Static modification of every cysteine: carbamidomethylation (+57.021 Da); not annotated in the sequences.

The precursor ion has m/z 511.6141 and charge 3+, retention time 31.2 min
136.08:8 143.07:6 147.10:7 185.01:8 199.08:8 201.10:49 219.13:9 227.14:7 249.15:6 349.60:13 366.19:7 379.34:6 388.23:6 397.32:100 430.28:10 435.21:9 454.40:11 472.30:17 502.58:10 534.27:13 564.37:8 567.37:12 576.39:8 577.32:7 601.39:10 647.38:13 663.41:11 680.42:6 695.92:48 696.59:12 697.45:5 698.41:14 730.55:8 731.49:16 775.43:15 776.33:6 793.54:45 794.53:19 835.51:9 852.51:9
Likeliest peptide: AAGAR[Label:13C(6)15N(4)]PLTSPESLSR[Label:13C(6)15N(4)] (prob. 0.99)
PTMs: a heavy SILAC label on R5 and a heavy SILAC label on R15; Precursor mass error: -1.1 ppm; Share of listed intensity explained: 30%; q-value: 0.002; Protein match: Large proline-rich protein BAG6 (BAG6, P46379); Position in protein: 1073-1087; Order not fixed by the main ion series: G3-R5, T8-S9, S12-S14
Annotated peaks: 185.01 y1 | 472.30 y4 | 601.39 y5 | 698.41 y6 | 695.92 y13^2 | 731.49 y14^2 | 143.07 b2 | 219.13 b5^2 | 534.27 b6 | 647.38 b7 | 835.51 b9 | 680.42 y6-H2O | 435.21 y8-NH3^2 or y8-H2O^2

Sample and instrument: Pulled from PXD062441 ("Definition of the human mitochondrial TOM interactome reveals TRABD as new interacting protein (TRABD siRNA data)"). The sample under study is from Homo sapiens. Peptides were produced with trypsin as the protease. Measured on Orbitrap Ascend (HCD). Expect fragment mass errors of up to 0.5 m/z.